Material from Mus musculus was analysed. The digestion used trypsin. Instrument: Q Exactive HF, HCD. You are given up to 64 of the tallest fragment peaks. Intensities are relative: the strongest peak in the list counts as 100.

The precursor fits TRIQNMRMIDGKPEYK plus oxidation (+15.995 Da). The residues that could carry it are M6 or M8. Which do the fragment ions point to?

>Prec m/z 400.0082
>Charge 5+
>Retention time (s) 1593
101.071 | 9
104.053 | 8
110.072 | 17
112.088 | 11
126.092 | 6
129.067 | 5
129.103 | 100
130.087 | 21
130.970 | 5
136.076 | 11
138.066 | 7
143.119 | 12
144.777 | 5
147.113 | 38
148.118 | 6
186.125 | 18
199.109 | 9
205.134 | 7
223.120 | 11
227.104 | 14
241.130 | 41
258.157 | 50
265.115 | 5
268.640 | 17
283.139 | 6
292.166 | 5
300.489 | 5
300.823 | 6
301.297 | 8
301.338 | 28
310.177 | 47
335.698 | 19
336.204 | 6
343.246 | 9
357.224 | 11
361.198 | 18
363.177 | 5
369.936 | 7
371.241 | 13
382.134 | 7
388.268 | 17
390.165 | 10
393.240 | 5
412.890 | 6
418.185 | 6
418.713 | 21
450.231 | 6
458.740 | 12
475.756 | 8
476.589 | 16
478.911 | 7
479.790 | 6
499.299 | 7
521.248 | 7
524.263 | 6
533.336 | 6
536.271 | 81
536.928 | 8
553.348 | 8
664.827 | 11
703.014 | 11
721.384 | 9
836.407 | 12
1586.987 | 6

Position of the modification: M6. Written out: TRIQNM[Oxidation]RMIDGKPEYK. Compatible with y10+++ at 412.890 and b7++ at 458.740: M6. Not compatible: M8.

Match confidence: highly likely, 90%
Lower-ranked matches: TRIQNMRM[Oxidation]IDGKPEYK [less likely, 5%]
Ion assignments, taking the likeliest candidate: Imm-Q = 101.07, Imm-M = 104.05, Imm-R-NH3 = 112.09, y1-H2O = 129.10, y1-NH3 = 130.09, Imm-Y = 136.08, y1 = 147.11, y1 M+1 = 148.12, b3++ = 186.13, internal-PE-CO = 199.11, internal-PE = 227.10, y6+++ = 241.13, b2 = 258.16, y4++ = 268.64, y2-H2O = 292.17, y2 = 310.18, a3 = 343.25, y6++ = 361.20, b3 = 371.24, internal-PEY = 390.17, y10+++ = 412.89, internal-NM[Oxidation]R = 418.19, y7++ = 418.71, b7-NH3++ = 450.23, b7++ = 458.74, b4 = 499.30, b8++ = 524.26, y4 = 536.27, y6 = 721.38, y7 = 836.41